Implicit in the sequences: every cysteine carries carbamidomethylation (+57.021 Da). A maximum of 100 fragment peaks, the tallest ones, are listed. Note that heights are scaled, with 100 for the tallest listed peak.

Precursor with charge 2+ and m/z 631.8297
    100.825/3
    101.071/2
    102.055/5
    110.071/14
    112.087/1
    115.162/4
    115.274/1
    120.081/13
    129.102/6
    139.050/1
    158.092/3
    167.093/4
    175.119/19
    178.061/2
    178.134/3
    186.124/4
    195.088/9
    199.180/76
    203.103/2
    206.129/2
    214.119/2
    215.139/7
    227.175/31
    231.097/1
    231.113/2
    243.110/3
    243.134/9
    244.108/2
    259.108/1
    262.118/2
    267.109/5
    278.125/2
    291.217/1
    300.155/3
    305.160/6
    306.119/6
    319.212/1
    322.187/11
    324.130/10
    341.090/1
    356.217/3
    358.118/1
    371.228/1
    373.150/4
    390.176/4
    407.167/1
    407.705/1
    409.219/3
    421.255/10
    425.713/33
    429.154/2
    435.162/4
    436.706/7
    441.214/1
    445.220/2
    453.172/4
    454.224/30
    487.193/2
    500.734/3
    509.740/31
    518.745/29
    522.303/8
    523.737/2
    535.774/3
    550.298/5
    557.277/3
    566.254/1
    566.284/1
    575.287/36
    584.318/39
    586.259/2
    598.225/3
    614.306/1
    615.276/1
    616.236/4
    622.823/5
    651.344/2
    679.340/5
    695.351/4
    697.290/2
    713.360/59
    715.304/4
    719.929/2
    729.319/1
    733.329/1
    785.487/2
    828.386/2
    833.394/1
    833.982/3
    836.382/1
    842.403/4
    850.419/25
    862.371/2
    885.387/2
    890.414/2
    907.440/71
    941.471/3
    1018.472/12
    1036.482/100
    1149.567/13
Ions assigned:
y1 +R	175.119
y2 +F	322.187
y3 +V	421.255
y4 +Y	584.318
y5 +E	713.360
y6 +H	850.419
y6^2	425.713
y7 +G	907.440
y7^2	454.224
y8 +E	1036.482
y8^2	518.745
y9 +L	1149.567
y9^2	575.287
b2 +LL	227.175
b3 +E	356.217
b5 +GH	550.298
b6 +E	679.340
b7 +Y	842.403
b8 +V	941.471
y1-NH3	158.092
y2-NH3	305.160
y5-H2O	695.351
y6-NH3	833.394
y7-NH3	890.414
y7-H2O^2	445.220
y8-H2O	1018.472
y8-H2O^2	509.740
y9-H2O^2	566.284
a2	199.180
a5	522.303
a6	651.344
prec-H2O^2	622.823
GH-CO internal	167.093
GH internal	195.088
LE-CO internal	215.139
LE internal	243.134
HE internal	267.109
LEG internal	300.155
EGH-H2O internal	306.119
EGH internal	324.130
EGHE internal	453.172
GHEY internal	487.193
imm(E)	102.055
imm(H)	110.071
imm(R-NH3)	112.087
imm(F)	120.081
Call: LLEGHEYVFR
Match probability: 0.99
Mods: none
Molecular formula: C59H87N15O16
Calculated mass: 1261.6455 Da
Intensity explained: 86%
Bonds covered: 9 of 9
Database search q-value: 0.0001
Residues whose order the peaks leave open: none

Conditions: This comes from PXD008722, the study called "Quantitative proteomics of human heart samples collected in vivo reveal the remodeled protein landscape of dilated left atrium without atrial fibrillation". The sample was taken from Homo sapiens. Sample details: material: right atrium biopsy; clinical group: mitral valve regurgitation; fraction: 8. The sample was digested using trypsin. Measured on Q Exactive (HCD).